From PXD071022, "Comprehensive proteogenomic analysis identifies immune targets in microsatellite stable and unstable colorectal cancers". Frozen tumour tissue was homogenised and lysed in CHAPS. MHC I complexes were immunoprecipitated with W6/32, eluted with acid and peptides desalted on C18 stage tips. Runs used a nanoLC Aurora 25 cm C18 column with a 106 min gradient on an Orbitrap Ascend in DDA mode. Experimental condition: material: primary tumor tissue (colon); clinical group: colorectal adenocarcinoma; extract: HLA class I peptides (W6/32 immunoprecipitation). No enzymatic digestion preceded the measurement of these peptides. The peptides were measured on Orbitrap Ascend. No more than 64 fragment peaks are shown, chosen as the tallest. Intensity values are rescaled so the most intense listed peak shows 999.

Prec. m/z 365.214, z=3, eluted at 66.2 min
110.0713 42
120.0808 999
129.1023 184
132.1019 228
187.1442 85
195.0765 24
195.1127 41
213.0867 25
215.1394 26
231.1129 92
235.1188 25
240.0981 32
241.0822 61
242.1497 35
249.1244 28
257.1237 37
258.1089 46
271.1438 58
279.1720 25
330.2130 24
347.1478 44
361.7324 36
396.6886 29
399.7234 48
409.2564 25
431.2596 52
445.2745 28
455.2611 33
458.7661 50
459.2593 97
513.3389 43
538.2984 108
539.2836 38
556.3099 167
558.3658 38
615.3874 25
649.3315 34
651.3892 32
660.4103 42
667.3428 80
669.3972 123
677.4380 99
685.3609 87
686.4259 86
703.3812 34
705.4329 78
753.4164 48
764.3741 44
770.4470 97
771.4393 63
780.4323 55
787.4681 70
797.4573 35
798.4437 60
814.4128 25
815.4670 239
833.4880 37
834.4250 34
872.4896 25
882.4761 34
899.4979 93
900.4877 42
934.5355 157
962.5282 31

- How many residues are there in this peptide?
  9 residues in total.

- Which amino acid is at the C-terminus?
  Leucine or isoleucine (L/I)

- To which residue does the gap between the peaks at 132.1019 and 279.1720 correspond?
  The separation is 147.0701, consistent with phenylalanine (F) at residue mass 147.0684.

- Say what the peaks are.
  120.0808 is imm. F | 132.1019 is y1+ | 279.1720 is y2+ | 399.7234 is b7-NH3++ | 445.2745 is b4+ | 558.3658 is b5+ | 669.3972 is b6-NH3+ | 686.4259 is b6+ | 787.4681 is a7+ | 797.4573 is b7-H2O+ | 798.4437 is b7-NH3+ | 815.4670 is b7+ | 934.5355 is a8+ | 962.5282 is b8+

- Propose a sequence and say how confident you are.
  #1 KSKTLQEFL [very high]

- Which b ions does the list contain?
  b4, b5, b6, b7 and b8.